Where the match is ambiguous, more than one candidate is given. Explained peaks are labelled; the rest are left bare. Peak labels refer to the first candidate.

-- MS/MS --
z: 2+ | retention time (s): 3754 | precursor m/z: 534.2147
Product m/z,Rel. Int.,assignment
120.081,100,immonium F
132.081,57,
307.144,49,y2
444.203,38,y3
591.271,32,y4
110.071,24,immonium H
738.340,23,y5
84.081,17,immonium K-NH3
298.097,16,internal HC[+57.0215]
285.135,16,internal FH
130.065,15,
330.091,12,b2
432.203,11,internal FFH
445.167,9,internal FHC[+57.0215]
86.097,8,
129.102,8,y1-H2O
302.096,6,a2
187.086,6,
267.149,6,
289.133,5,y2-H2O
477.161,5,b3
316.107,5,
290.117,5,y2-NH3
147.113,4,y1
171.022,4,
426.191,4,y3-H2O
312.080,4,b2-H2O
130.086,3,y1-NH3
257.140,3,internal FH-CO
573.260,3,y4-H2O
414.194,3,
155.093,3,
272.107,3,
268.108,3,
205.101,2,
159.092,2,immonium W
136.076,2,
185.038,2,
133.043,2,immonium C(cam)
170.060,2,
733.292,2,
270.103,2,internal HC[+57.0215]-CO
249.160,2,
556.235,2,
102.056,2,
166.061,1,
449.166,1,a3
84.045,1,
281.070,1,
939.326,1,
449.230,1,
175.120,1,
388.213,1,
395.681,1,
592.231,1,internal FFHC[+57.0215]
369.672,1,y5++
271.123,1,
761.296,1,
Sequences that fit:
- C[+39.9949]WFFHC[+57.0215]K - 0.75
Observed mass: 1066.415 Da

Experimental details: Biological source: Schistosoma mansoni. Conditions of this sample: material: esophageal fragment; time: adult, 45 days after mouse infection. Enzyme used for proteolysis: trypsin.